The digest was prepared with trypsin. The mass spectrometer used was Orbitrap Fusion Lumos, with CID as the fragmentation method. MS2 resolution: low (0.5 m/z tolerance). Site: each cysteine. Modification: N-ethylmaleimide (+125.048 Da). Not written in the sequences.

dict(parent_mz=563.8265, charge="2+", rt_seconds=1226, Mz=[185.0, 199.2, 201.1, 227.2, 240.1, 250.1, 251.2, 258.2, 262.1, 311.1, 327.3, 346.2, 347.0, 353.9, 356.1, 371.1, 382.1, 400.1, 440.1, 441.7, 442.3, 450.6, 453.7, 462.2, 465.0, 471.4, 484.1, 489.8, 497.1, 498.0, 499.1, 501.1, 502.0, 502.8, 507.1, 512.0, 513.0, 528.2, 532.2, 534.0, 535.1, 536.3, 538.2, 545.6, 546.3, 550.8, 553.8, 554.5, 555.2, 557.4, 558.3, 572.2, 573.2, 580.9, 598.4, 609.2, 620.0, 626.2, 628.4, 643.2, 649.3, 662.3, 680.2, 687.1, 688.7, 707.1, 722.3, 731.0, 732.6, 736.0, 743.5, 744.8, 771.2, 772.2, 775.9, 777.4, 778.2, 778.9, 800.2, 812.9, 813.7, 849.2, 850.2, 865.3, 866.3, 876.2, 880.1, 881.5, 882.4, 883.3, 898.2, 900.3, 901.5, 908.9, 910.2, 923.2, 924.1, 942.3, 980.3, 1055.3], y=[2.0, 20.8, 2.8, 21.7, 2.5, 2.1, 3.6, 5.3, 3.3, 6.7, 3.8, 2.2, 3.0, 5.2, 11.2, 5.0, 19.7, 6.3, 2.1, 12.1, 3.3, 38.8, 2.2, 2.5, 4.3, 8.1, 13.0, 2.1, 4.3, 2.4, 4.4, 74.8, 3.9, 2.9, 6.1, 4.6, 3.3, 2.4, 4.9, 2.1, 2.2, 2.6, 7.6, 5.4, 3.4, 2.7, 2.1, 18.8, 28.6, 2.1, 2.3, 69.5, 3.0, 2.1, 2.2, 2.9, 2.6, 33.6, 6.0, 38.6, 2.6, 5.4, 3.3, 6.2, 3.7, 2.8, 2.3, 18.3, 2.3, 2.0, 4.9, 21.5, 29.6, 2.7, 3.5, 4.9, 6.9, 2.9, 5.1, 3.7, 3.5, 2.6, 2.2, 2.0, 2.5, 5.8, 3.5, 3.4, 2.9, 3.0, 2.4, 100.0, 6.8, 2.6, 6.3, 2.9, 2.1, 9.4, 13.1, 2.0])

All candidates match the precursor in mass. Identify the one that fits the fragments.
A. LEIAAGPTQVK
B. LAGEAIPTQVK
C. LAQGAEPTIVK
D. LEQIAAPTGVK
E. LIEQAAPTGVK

Pick E, LIEQAAPTGVK. Series b and y, matched ions: 9 for A, 10 for B, 8 for C, 12 for D and 15 for E.

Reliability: very high, 99%
Peak annotations: {"a2": 199.2, "b2": 227.2, "b3": 356.1, "y9-18^2+": 441.7, "y9^2+": 450.6, "b4": 484.1, "y5": 501.1, "y5 13C": 502.0, "b5-17": 538.2, "parent-18^2+": 554.5, "y6": 572.2, "y6 13C": 573.2, "b6-17": 609.2, "b6": 626.2, "y7": 643.2, "y8": 771.2, "y8 13C": 772.2, "y9-17": 883.3, "y9": 900.3, "y9 13C": 901.5, "b10": 980.3}